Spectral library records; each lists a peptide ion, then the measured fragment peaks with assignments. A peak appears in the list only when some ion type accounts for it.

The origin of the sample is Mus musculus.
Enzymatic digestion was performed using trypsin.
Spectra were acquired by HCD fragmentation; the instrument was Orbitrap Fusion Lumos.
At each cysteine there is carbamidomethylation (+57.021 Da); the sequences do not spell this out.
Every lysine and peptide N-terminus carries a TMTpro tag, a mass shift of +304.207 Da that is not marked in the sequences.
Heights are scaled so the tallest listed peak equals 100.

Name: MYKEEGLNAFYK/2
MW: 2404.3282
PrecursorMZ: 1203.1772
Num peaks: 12
305.215 78 tag ion
436.257 52 b1
451.320 100 y1
599.320 17 b2
614.385 63 y2
761.452 34 y3
832.491 37 y4
1003.618 20 a3
1031.621 22 b3
1032.617 22 b3 M+1
1160.671 23 b4
1161.665 27 b4 M+1
Estimated confidence: 99%

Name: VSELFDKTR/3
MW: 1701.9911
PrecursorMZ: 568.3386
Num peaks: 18
102.055 19 immonium E
112.087 13 immonium R-17
120.081 51 immonium F
175.119 100 y1
305.215 90 tag ion
354.738 72 y3^2
376.287 29 a1
404.283 96 b1
542.330 36 y6^2
620.357 60 b3
650.363 13 y8^2
708.471 21 y3
714.426 21 b7^2
733.445 39 b4
764.935 37 b8^2
995.539 41 b6
1083.645 14 y6
1299.719 39 y8
Estimated confidence: 99%

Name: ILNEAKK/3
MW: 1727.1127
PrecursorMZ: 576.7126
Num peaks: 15
305.215 100 tag ion
390.304 57 a1
418.299 97 b1
442.314 8 y2^2
451.321 83 y1
477.835 7 y3^2
531.384 28 b2
542.356 12 y4^2
599.378 15 y5^2
639.407 8 b6^2
645.428 15 b3
655.920 26 y6^2
774.470 26 b4
845.506 12 b5
954.662 11 y3
Estimated confidence: 99%

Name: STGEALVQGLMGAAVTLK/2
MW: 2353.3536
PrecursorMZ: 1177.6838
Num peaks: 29
186.087 7 internal QG
258.108 6 internal GEA
260.106 6 internal MGA
299.172 8 internal QGL
305.214 31 tag ion
364.253 8 a1
392.246 32 b1
430.213 7 internal QGLM
451.320 89 y1
493.295 15 b2
550.316 9 b3
564.404 32 y2
651.365 10 a4
665.452 58 y3
679.358 75 b4
722.401 17 a5
750.395 92 b5
764.521 23 y4
835.482 16 a6
835.561 23 y5
845.467 8 b6-18
863.480 100 b6
934.547 9 a7
962.548 62 b7
1090.606 29 b8
1094.658 15 y8
1147.626 18 b9
1260.708 14 b10
1264.756 15 y10
Estimated confidence: 99%

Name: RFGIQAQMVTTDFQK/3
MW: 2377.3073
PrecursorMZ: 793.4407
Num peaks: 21
101.071 14 immonium Q
120.081 33 immonium F
305.215 27 tag ion
451.320 77 y1
453.778 13 b5^2
461.316 9 b1
553.328 80 b7^2
579.380 27 y2
618.848 100 b8^2
668.382 37 b9^2
709.900 15 b10-18^2
718.906 23 b10^2
726.451 37 y3
760.422 14 b11-18^2
761.472 14 b4-17
826.940 43 b12^2
841.469 23 y4
1043.560 55 y6
1208.687 14 a8
1236.688 19 b8
1652.883 17 b12
Estimated confidence: 90%